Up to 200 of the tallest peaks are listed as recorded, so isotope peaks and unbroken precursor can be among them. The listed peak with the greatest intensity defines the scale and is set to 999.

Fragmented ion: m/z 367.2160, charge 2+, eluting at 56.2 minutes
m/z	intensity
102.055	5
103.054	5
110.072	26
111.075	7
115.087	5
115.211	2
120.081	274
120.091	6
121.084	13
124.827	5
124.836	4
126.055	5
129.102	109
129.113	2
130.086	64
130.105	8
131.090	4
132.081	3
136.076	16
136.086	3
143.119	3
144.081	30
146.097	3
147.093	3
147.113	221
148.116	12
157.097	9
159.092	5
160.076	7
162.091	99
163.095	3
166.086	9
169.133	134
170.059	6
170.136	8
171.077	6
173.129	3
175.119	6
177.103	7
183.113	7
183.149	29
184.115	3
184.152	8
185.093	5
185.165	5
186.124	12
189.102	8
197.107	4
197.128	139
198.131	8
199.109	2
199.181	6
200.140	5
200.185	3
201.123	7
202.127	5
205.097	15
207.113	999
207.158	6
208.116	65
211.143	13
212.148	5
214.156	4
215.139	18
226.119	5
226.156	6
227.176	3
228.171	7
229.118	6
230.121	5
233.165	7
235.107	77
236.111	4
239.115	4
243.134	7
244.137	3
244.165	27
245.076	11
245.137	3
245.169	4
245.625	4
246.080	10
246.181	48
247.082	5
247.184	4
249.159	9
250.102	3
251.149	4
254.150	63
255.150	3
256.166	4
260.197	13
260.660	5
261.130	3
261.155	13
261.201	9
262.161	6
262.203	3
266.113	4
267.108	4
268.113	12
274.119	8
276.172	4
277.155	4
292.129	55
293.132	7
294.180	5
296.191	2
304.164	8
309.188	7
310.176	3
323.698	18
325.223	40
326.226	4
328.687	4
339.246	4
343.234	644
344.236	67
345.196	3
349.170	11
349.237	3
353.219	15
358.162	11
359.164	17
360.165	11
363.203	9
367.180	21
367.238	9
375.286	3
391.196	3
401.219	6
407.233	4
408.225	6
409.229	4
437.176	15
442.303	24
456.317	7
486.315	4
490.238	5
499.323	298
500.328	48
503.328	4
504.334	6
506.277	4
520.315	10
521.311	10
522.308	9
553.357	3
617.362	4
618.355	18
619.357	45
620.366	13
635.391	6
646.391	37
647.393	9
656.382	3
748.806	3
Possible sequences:
- SFGVPVK (high)
Modifications: none
Molecular formula: C35H56N8O9
Precursor mass error: +0.6 ppm
Bond coverage: 6 of 6
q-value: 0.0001
Neutral mass: 732.417 Da
Order taken from the database: none
Ions assigned:
mz,ion
120.081,Imm-F
121.084,Imm-F iso1
129.102,y1-H2O
130.086,y1-NH3
130.105,y1-H2O iso1
131.090,y1-NH3 iso1
147.113,y1
148.116,y1 iso1
157.097,internal GV
169.133,internal VP-CO
170.136,internal VP-CO iso1
177.103,internal FG-CO
197.128,internal VP
198.131,internal VP iso1
205.097,internal FG
207.113,a2
208.116,a2 iso1
228.171,y2-H2O
235.107,b2
236.111,b2 iso1
246.181,y2
247.184,y2 iso1
254.150,internal GVP
255.150,internal GVP iso1
274.119,b3-H2O
292.129,b3
293.132,b3 iso1
304.164,internal FGV
323.698,y6^2
325.223,y3-H2O
326.226,y3-H2O iso1
343.234,y3
344.236,y3 iso1
353.219,internal GVPV
363.203,a4
391.196,b4
401.219,internal FGVP
442.303,y4
499.323,y5
500.328,y5 iso1
646.391,y6
647.393,y6 iso1

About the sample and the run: Protease for the digest: trypsin. The data were collected using HCD fragmentation.